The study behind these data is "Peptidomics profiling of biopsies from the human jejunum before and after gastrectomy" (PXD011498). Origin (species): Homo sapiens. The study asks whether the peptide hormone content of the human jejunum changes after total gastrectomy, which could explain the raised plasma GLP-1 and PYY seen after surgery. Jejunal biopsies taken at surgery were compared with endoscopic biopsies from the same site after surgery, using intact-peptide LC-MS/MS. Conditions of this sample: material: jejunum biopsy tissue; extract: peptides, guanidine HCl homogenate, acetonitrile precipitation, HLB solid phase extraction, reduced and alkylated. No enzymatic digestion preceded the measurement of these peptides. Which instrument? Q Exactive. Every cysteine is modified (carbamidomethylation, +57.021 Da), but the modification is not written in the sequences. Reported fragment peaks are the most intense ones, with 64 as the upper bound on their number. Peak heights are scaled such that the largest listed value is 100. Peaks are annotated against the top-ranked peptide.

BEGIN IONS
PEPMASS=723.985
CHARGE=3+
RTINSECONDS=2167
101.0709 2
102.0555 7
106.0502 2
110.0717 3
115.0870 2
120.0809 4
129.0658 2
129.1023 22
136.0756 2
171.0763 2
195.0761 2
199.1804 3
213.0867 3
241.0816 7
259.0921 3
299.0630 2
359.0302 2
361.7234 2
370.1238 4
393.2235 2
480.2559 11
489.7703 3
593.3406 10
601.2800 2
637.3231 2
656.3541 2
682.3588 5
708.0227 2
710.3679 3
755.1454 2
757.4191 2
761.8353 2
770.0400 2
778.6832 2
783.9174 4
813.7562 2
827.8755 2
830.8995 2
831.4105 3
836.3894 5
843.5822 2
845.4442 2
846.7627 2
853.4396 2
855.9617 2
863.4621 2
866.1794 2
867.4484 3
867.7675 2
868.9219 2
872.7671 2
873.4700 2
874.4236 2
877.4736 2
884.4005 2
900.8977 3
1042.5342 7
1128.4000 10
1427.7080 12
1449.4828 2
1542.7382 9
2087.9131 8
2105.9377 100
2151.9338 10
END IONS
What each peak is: 393.22 y3 +FRA, 480.26 y4 +S, 593.34 y5 +L, 1042.53 y9, 1427.71 y12 +NRD, 1542.74 y13 +D, 836.39 y14^2 +E, 241.08 b2 +(pyro)-QE, 370.12 b3 +E, 1128.40 b9, 827.88 y14-17^2, 213.09 a2, 101.07 Imm-Q, 102.06 Imm-E, 120.08 Imm-F
Suggested sequence: (pyro)-QEEEEDNRDSSM(ox)KLSFRA - 99%
Matched intensity: 28%
Species: Homo sapiens
Measured neutral mass: 2168.933 Da